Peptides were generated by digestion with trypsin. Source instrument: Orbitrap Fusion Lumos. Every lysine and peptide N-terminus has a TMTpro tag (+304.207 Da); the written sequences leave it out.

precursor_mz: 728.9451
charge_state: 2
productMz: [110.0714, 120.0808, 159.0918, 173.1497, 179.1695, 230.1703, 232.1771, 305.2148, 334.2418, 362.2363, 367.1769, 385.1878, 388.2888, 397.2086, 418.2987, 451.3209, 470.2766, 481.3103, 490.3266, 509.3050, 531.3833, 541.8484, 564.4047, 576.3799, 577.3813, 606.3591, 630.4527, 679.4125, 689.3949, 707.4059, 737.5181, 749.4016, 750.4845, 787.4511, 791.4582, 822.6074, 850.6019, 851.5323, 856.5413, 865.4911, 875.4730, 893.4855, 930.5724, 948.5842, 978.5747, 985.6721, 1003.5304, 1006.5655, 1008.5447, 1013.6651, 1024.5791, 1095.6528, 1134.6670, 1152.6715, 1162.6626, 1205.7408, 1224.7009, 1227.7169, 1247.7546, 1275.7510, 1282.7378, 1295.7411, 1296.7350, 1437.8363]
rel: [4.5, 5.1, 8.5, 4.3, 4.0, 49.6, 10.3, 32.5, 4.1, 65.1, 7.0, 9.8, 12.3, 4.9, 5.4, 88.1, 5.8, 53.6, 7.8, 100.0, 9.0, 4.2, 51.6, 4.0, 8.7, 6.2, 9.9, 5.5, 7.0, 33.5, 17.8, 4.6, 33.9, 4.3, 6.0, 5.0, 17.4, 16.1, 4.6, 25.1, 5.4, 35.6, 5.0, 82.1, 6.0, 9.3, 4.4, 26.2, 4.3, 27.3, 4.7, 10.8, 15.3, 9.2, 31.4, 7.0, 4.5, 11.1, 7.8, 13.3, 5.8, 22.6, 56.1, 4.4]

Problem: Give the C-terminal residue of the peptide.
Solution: That is lysine (K).

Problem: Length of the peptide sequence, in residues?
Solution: Peptide length = 7 residues.

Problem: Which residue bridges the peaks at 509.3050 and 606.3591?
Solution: The peaks are 97.0541 apart, matching proline (P) with residue mass 97.0528.

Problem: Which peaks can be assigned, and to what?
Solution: 451.3209 -> y1+ | 564.4047 -> y2+ | 750.4845 -> y3+ | 851.5323 -> y4+ | 948.5842 -> y5+ | 1095.6528 -> y6+ | 362.2363 -> b1+ | 509.3050 -> b2+ | 606.3591 -> b3+ | 707.4059 -> b4+ | 893.4855 -> b5+ | 1006.5655 -> b6+ | 930.5724 -> y5-H2O+ | 689.3949 -> b4-H2O+ | 875.4730 -> b5-H2O+ | 334.2418 -> a1+ | 481.3103 -> a2+ | 679.4125 -> a4+ | 865.4911 -> a5+ | 978.5747 -> a6+ | 367.1769 -> internal-PTW-H2O | 385.1878 -> internal-PTW | 120.0808 -> Imm-F | 159.0918 -> Imm-W | 305.2148 -> cleaved tag

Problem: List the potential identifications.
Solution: GFPTWLK (prob. 0.99)